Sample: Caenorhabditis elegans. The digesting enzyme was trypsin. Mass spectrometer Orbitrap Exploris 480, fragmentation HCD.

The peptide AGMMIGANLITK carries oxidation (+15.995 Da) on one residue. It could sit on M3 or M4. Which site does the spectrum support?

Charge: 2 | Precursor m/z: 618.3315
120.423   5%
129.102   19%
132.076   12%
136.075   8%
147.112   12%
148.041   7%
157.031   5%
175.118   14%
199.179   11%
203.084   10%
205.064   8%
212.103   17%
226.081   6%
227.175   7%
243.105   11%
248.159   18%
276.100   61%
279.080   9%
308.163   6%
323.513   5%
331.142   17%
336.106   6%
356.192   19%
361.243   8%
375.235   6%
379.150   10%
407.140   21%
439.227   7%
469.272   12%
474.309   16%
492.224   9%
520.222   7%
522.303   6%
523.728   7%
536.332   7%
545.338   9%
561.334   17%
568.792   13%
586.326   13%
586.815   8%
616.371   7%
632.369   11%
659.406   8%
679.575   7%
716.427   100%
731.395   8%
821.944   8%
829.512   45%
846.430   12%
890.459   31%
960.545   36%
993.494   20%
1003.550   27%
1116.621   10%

Localization to M3 is in line with b3 at 276.100 and y9 at 960.545; localization to M4 is not. The position is M3, as in AGM[Oxidation]MIGANLITK.

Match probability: 0.90
Matched peaks: y1-H2O (129.102), y1 (147.112), b3-CH4SO (212.103), GAN internal (243.105), y2 (248.159), b3 (276.100), IGAN internal (356.192), y3 (361.243), b4 (407.140), b5 (520.222), p-CH4SO^2 (586.326), y6 (659.406), y7 (716.427), y8 (829.512), y9 (960.545)